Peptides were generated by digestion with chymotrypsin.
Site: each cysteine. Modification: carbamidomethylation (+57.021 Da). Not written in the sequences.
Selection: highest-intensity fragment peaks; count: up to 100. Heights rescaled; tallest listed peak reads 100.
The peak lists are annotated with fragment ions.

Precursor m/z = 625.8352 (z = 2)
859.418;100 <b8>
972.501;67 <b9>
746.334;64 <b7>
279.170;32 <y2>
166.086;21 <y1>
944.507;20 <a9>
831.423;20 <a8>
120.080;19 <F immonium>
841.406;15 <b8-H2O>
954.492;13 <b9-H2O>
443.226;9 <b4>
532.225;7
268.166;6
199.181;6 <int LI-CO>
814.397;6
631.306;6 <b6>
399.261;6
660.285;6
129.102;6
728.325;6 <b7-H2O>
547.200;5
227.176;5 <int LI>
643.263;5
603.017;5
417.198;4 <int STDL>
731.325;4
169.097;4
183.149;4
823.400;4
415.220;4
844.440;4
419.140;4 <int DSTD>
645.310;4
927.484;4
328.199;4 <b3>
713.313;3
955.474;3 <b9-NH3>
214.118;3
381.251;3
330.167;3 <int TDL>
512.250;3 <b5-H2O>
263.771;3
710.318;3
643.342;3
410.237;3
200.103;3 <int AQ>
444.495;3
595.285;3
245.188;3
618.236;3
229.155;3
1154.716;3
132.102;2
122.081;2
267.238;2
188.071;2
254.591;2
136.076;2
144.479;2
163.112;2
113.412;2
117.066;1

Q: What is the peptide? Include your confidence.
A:
1. KAQDSTDLIIF (confidence 99%)

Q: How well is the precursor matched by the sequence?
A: The calculated value is m/z 625.8350, and the resulting error is +0.3 ppm.

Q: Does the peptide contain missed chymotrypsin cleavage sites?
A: It contains 1, located after L8.